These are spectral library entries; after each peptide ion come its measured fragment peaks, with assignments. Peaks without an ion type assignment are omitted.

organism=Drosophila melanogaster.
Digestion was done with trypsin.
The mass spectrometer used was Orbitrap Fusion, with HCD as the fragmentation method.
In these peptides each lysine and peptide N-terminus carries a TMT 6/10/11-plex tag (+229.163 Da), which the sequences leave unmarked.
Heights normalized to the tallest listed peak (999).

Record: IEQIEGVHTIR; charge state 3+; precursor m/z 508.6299
158.093 23 y1-NH3
175.119 188 y1
187.145 38 internal-TI-CO
197.129 28 internal-TI-H2O
215.140 31 internal-TI
230.171 160 cleaved tag
237.135 19 internal-VH
239.114 70 internal-HT
254.654 133 y4-H2O(2+)
263.659 273 y4(2+)
288.204 87 y2
294.157 44 internal-GVH
313.193 19 y5(2+)
315.260 91 a1
341.704 47 y6(2+)
343.255 230 b1
371.241 19 y3-H2O
372.225 19 y3-NH3
389.252 309 y3
395.205 48 internal-GVHT
397.220 41 y7-H2O(2+)
423.200 21 internal-EGVH
444.303 64 a2
472.298 631 b2
526.311 400 y4
572.362 171 a3
582.347 27 b3-H2O
600.357 999 b3
625.381 64 y5
664.391 23 y6-H2O
665.373 23 y6-NH3
682.402 449 y6
685.447 72 a4
696.415 24 b4-NH3
713.442 206 b4
793.435 101 y7-H2O
811.446 313 y7
814.490 19 a5
842.485 93 b5
882.480 25 b6-NH3
899.507 190 b6
924.530 44 y8
970.581 27 a7
998.576 34 b7
How sure: 0.99

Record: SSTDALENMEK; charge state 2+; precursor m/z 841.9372
230.170 970 cleaved tag
289.206 99 a1
317.201 188 b1
376.238 59 a2
376.274 502 y1
404.233 130 b2
477.286 58 a3
505.282 91 b3
505.317 218 y2
602.297 43 b4-H2O
620.307 999 b4
636.357 176 y3
663.350 41 a5
691.344 409 b5
733.373 54 y4-NH3
750.400 291 y4
776.433 106 a6
804.428 310 b6
832.930 116 prec-H2O(2+)
861.433 30 y5-H2O
862.422 21 y5-NH3
879.442 220 y5
905.478 45 a7
915.459 23 b7-H2O
933.471 321 b7
992.526 125 y6
1019.519 37 a8
1047.512 262 b8
1063.562 318 y7
1150.559 26 a9
1178.553 65 b9
1178.588 51 y8
1279.627 36 y9
1307.595 102 b10
1366.670 62 y10
How sure: 0.99

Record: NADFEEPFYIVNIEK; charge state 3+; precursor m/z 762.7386
120.081 67 imm F
136.076 351 imm Y
214.119 43 internal-VN
217.133 204 internal-PF-CO
230.170 315 cleaved tag
245.128 172 internal-PF
249.160 55 internal-YI-CO
259.092 28 internal-EE
277.154 21 internal-YI
327.202 18 internal-IVN
344.213 43 b1
376.275 364 y1
408.191 90 internal-PFY
415.250 43 b2
487.307 58 y2-H2O
505.318 519 y2
530.277 300 b3
618.402 183 y3
649.352 24 a4
677.345 190 b4
715.417 66 y4-NH3
732.445 372 y4
778.394 57 a5
806.388 366 b5
814.487 43 y5-NH3
831.514 213 y5
907.436 110 a6
917.421 44 b6-H2O
935.431 999 b6
944.598 65 y6
1032.483 57 b7
1107.661 18 y7
1151.557 79 a8
1161.541 19 b8-H2O
1179.551 277 b8
1314.619 32 a9
1315.623 43 a9 13C
1342.614 61 b9
1343.617 70 b9 13C
How sure: 0.99